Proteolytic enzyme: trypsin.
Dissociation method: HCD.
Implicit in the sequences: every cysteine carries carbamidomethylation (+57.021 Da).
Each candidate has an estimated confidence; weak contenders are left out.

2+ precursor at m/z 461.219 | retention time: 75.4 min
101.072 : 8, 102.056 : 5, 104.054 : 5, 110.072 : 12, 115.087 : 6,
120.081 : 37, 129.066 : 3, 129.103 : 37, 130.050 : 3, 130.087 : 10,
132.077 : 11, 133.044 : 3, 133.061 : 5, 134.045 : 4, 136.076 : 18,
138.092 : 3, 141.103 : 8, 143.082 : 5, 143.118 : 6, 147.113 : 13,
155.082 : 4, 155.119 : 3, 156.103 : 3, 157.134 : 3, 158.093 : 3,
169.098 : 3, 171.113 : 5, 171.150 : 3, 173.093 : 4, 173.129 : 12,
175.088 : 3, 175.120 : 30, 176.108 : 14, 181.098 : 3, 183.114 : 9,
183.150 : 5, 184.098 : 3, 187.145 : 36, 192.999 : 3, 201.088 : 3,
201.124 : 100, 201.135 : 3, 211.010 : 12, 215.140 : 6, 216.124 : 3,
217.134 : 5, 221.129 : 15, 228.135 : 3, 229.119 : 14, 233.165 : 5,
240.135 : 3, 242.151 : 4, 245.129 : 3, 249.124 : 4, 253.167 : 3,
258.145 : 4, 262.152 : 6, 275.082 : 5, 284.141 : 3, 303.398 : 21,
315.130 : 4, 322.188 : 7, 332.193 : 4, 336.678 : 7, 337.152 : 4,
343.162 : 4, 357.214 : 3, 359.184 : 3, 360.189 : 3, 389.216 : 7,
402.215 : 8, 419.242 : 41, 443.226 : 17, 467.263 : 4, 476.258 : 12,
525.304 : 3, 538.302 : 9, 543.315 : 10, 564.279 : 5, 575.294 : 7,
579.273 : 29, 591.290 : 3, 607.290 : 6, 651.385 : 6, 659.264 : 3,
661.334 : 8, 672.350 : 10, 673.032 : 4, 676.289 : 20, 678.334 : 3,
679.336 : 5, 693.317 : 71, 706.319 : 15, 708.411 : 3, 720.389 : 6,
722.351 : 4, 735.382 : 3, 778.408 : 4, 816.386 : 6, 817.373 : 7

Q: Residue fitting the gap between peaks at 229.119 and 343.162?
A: The match is asparagine (N): gap 114.043, residue mass 114.043.

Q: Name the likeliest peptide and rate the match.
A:
  DLNCPFR (95%)

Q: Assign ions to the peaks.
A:
120.081	immonium F
133.044	immonium C(cam)
158.093	y1-NH3
175.120	y1
201.124	a2
229.119	b2
322.188	y2
343.162	b3
402.215	y3-NH3
419.242	y3
579.273	y4
676.289	y5-NH3
693.317	y5

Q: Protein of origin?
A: Thioredoxin domain-containing protein 17 (cl, Q9VMQ9), residues 79 to 85.